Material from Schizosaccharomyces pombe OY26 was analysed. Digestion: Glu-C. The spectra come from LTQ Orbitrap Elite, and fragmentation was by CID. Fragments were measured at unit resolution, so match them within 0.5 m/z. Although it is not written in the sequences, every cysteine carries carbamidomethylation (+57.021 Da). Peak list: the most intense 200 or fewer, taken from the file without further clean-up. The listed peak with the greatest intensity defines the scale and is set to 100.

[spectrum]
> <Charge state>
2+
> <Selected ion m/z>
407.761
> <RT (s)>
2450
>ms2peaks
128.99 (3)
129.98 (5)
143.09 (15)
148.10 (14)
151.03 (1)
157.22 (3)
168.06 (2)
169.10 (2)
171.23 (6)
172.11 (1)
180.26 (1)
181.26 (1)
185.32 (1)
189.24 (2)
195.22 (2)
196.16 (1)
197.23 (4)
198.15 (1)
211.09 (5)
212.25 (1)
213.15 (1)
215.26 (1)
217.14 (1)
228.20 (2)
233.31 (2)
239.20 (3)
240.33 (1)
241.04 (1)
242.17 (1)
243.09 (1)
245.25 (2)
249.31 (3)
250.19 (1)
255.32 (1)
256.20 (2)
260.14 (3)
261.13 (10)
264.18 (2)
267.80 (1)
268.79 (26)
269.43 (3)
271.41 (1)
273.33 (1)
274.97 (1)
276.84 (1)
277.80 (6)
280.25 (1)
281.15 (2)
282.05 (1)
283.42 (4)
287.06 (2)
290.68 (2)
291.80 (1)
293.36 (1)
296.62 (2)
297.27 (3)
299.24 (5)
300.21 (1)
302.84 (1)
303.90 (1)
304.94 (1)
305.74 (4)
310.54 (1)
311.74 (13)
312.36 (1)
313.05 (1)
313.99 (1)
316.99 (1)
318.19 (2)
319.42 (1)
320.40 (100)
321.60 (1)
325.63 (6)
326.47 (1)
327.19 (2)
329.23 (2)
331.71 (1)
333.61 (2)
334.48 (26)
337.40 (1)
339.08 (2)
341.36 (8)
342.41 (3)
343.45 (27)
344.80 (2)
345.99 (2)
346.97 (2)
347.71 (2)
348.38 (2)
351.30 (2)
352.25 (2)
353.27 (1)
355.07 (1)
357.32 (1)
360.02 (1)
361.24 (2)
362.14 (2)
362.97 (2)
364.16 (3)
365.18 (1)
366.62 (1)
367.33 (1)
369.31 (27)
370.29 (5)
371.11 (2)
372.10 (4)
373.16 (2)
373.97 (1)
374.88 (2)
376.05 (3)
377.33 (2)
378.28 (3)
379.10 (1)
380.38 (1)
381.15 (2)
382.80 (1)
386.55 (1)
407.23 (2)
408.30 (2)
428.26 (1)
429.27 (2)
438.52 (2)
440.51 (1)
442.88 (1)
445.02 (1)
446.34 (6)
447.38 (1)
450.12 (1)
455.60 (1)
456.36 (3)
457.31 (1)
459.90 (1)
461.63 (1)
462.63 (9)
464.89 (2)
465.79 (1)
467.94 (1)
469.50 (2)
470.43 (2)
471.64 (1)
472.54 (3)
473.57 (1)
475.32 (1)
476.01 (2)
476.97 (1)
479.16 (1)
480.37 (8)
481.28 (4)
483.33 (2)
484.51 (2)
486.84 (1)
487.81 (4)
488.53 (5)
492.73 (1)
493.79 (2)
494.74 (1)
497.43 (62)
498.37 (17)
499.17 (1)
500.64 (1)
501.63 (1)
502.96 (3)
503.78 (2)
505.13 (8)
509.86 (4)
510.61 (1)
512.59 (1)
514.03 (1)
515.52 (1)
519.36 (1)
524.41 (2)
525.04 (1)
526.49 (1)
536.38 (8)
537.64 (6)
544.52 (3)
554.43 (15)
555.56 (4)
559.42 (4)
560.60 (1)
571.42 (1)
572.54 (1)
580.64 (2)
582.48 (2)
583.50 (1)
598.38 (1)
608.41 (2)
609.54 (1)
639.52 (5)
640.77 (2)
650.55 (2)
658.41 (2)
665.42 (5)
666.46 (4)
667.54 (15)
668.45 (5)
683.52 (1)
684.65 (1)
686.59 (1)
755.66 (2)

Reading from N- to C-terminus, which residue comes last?
It is glutamate (E).

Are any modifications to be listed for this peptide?
No reportable modification.

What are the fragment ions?
y1 148.10, a2 228.20, b2-NH3 239.20, b2 256.20, y2 261.13, y3 318.19, b6^2 334.48, a3 341.36, b3-H2O 351.30, b3 369.31, b3 13C 370.29, y4 446.34, y4 13C 447.38, b4-NH3 480.37, b4 497.43, b4 13C 498.37, b5-H2O 536.38, b5 554.43, b5 13C 555.56, y5 559.42, y5 13C 560.60, y6 658.41, b6 667.54, b6 13C 668.45

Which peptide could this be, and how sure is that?
RVLKGLE
Est. probability: 99%

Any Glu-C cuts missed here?
Zero.